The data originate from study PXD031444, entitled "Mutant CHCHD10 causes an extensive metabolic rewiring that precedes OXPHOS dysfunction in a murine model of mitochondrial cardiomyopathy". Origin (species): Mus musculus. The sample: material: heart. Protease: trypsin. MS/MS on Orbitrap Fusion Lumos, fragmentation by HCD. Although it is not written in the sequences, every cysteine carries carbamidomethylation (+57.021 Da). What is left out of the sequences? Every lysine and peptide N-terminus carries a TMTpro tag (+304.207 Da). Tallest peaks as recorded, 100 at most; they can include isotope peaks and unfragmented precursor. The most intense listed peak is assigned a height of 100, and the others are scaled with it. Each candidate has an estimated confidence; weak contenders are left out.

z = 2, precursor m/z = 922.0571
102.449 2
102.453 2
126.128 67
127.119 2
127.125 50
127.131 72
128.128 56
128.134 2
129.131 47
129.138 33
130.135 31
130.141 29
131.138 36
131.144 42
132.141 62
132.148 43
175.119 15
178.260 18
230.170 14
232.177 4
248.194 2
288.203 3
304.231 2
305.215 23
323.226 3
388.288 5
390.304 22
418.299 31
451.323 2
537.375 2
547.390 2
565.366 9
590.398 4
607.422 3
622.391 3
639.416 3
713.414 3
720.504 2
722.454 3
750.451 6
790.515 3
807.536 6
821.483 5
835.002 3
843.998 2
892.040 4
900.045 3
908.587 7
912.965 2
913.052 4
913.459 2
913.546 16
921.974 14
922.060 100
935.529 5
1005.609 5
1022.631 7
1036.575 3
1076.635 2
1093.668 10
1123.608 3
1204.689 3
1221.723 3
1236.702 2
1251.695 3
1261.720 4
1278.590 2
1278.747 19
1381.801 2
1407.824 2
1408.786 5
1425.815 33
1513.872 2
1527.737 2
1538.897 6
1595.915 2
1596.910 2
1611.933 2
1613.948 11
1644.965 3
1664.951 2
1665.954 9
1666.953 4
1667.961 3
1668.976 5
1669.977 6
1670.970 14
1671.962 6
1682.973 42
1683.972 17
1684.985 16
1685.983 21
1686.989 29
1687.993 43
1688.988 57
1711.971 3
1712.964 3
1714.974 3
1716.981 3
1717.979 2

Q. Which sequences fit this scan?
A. IFGQANTSLKR
Confidence: 0.99

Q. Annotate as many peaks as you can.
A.
126.128 → reporter ion
127.119 → reporter ion
127.125 → reporter ion
127.131 → reporter ion
128.128 → reporter ion
128.134 → reporter ion
129.131 → reporter ion
129.138 → reporter ion
130.135 → reporter ion
130.141 → reporter ion
131.138 → reporter ion
131.144 → reporter ion
132.141 → reporter ion
132.148 → reporter ion
175.119 → y1
305.215 → whole tag
390.304 → a1
418.299 → b1
537.375 → a2
565.366 → b2
590.398 → y2-NH3
607.422 → y2
622.391 → b3
713.414 → y10^2
720.504 → y3
722.454 → a4
750.451 → b4
790.515 → y4-NH3
807.536 → y4
821.483 → b5
835.002 → b10^2
908.587 → y5
913.052 → p-H2O^2
913.546 → p-NH3^2
922.060 → p^2
935.529 → b6
1005.609 → y6-NH3
1022.631 → y6
1036.575 → b7
1076.635 → y7-NH3
1093.668 → y7
1123.608 → b8
1204.689 → y8-NH3
1221.723 → y8
1236.702 → b9
1261.720 → y9-NH3
1278.747 → y9
1408.786 → y10-NH3
1425.815 → y10

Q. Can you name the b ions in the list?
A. b1, b2, b3, b4, b5, b6, b7, b8, b9 and b10.

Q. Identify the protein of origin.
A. Long-chain-fatty-acid--CoA ligase 1 (Acsl1, P41216), residues 378 to 388.